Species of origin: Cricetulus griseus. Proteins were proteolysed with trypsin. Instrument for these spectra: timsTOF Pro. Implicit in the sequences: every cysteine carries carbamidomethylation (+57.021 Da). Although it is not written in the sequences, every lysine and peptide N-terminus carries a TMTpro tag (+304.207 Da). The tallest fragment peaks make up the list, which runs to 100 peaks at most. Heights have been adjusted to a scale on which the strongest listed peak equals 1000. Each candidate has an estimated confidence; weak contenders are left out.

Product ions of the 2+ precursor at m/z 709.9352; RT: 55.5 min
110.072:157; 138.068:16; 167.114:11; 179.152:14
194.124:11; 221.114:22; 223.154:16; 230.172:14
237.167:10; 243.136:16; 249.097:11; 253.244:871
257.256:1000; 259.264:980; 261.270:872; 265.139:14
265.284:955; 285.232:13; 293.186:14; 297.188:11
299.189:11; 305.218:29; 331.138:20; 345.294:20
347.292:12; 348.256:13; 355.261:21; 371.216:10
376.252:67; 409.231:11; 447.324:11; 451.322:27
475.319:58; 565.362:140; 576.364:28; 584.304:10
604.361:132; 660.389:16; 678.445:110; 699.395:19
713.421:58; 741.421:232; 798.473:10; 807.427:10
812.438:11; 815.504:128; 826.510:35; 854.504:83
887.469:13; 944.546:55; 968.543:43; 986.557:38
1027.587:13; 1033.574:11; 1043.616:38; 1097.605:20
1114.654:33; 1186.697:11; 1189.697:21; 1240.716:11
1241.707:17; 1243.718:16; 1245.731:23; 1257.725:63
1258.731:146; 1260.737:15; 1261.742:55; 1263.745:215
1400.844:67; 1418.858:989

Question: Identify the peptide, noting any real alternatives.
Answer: AVEHINK
Conf.: 99%
Also possible: -

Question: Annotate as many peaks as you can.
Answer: 451.32 -> y1, 565.36 -> y2, 678.45 -> y3, 815.50 -> y4, 944.55 -> y5, 1043.62 -> y6, 376.25 -> b1, 475.32 -> b2, 604.36 -> b3, 741.42 -> b4, 371.22 -> b4^2, 854.50 -> b5, 968.54 -> b6, 798.47 -> y4-NH3, 348.26 -> a1, 447.32 -> a2, 576.36 -> a3, 713.42 -> a4, 826.51 -> a5, 1418.86 -> precursor, 110.07 -> imm. H

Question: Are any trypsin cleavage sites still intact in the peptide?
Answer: There are none.

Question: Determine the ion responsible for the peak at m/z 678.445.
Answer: The identity of the m/z 678.445 peak is y3: the last 3 residues (INK), charge 1+.

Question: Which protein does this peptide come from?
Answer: Beta-enolase (Eno3, A0A9J7GF98), residues 111 to 117 (shared; other genes: 9).